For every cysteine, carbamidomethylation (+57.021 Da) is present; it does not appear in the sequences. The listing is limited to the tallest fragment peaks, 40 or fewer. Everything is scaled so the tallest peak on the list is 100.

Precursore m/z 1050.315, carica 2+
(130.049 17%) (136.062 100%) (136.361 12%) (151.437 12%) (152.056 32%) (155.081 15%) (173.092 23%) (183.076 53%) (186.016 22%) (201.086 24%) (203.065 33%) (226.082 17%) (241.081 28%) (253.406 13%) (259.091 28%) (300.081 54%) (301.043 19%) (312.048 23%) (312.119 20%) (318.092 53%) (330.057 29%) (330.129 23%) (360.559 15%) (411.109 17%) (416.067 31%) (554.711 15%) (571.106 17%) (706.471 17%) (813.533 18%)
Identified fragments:
  186.016 y1 +S(ph)
  301.043 y2 +D
  416.067 y3 +D
  201.086 b2 +EA
  330.129 b3 +E
  203.065 y2-H3PO4
  318.092 y3-H3PO4
  183.076 b2-H2O
  312.119 b3-H2O
  173.092 a2
Best hit: EAEEGEDDRDS(ph)ANGEDDS(ph) [0.90]
Elemental formula: C71H108N22O48P2
Calculated mass: 2098.6162 Da
Matched intensity: 39%
Cleavages seen: 5 of 17
Protein match: Heterogeneous nuclear ribonucleoproteins C1/C2 (HNRNPC, P07910)
Taxon: Homo sapiens
Observed mass: 2098.615 Da
Residues the ladder does not order: E1-A2, E4-E15

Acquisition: Sampled organism(s): Homo sapiens. Recorded for this sample: material: cancer cell line. Enzyme: trypsin. Source instrument: Q Exactive Plus.